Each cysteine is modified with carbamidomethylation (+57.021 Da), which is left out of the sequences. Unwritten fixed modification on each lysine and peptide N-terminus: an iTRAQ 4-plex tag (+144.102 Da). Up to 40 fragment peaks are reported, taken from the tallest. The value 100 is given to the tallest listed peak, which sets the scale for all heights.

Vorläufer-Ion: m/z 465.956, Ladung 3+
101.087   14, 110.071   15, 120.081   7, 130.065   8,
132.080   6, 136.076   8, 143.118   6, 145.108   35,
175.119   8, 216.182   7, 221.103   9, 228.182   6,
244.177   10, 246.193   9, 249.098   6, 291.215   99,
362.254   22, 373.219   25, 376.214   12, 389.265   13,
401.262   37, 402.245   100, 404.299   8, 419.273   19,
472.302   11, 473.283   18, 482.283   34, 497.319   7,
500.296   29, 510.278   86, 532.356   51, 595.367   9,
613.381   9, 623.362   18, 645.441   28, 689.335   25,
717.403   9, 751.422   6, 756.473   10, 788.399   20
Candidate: VQ[Deamidated]HIQLLQK (prob. 99%)
Molecular formula: C58[13C]6H110N16[15N]2O16
Theoretical neutral mass: 1394.8489 Da
Share of listed intensity explained: 70%
Backbone bonds with an ion: 8 of 8
From protein: Fibrinogen alpha chain (FGA, P02671)
Observed mass: 1394.846 Da
Order taken from the database: none
Fragment ions: y2-NH3 at 402.25, y1 at 291.22, b3 at 510.28, y3 at 532.36, y2-H2O at 401.26, intact tag at 145.11, a3 at 482.28, y4 at 645.44, b2 at 373.22, y2 at 419.27, b4 at 623.36, imm. H at 110.07, b5 2+ at 376.21, b1 at 244.18, y5-NH3 at 756.47, a4 at 595.37, a1 at 216.18, b5 at 751.42

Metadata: The biological source of the sample is Homo sapiens. Pooled tissue disrupted in liquid nitrogen, lysed in 0.5% SDS/100 mM TEAB, BCA assay; serum pooled and depleted with MARS-14 column; iTRAQ labelling; LC-MS/MS on LTQ Orbitrap. Experimental condition: material: brain vessel tissue; groups in itraq mix: control and three intracranial aneurysm subgroups (pooled). The protease used was trypsin. Instrument = LTQ Orbitrap; fragmentation = HCD.